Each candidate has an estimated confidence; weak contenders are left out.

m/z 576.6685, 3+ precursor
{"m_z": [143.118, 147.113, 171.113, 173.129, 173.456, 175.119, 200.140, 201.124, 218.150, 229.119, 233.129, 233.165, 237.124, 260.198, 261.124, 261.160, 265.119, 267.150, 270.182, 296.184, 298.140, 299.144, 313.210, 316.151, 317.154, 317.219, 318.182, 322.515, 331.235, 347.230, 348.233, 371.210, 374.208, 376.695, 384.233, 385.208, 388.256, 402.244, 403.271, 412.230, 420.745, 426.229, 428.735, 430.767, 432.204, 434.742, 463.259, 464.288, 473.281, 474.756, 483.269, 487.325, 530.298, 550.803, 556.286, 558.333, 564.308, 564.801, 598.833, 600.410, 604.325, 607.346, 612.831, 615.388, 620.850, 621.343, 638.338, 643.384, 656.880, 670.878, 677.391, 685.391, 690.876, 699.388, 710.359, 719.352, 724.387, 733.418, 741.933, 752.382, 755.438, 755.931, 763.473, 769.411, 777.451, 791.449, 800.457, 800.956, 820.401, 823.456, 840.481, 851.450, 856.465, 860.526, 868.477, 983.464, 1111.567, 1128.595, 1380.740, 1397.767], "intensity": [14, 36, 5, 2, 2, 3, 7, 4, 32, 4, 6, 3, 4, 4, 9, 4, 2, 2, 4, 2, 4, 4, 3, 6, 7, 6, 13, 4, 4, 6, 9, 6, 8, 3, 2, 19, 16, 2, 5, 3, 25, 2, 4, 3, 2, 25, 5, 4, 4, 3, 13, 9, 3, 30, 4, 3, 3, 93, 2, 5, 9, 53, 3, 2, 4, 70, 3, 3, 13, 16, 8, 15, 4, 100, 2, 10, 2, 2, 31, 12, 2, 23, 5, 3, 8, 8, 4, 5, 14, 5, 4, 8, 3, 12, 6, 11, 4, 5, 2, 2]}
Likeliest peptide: RRPGTSNVPYIVGLAK
Confidence: 99%
Modifications: none
Calculated monoisotopic mass: 1726.9842 Da
Precursor error: -0.3 ppm
Matched intensity: 62%
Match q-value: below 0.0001
Organism: Fusobacterium nucleatum
Peak annotations:
int(GL-CO): 143.12
y1: 147.11
int(GL): 171.11
y2-H2O: 200.14
y2-NH3: 201.12
y2: 218.15
int(PY-CO): 233.13
int(PY): 261.12
int(IVG): 270.18
b2-NH3: 296.18
b2: 313.21
y3: 331.24
int(PYI): 374.21
b7-NH3^2: 376.70
b7^2: 385.21
y4: 388.26
int(RPGT): 412.23
b8-NH3^2: 426.23
y8^2: 430.77
b8^2: 434.74
b9-NH3^2: 474.76
b9^2: 483.27
y5: 487.33
int(PYIVG): 530.30
b10-NH3^2: 556.29
b10^2: 564.80
y6: 600.41
b11-NH3^2: 612.83
b11^2: 621.34
b6-NH3: 638.34
int(PYIVGL): 643.38
b12^2: 670.88
b13-NH3^2: 690.88
b13^2: 699.39
b7-NH3: 752.38
b14^2: 755.93
y7: 763.47
b7: 769.41
y15-H2O^2: 777.45
b15^2: 791.45
a8: 840.48
b8-NH3: 851.45
y8: 860.53
b8: 868.48
b10-NH3: 1111.57
b10: 1128.60
b13-NH3: 1380.74
b13: 1397.77

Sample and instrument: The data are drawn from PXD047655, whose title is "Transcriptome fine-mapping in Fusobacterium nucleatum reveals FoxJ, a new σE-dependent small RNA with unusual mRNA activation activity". Sample from Fusobacterium nucleatum subsp. nucleatum ATCC 23726. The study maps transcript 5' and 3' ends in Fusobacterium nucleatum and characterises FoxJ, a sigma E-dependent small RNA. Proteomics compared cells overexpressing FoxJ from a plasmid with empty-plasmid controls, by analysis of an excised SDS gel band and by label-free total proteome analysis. Sample conditions: strain: ATCC 23726; material: cells; genome: NZ_CP028109.1. The protease used was trypsin. Data were collected with HCD fragmentation on Orbitrap Fusion.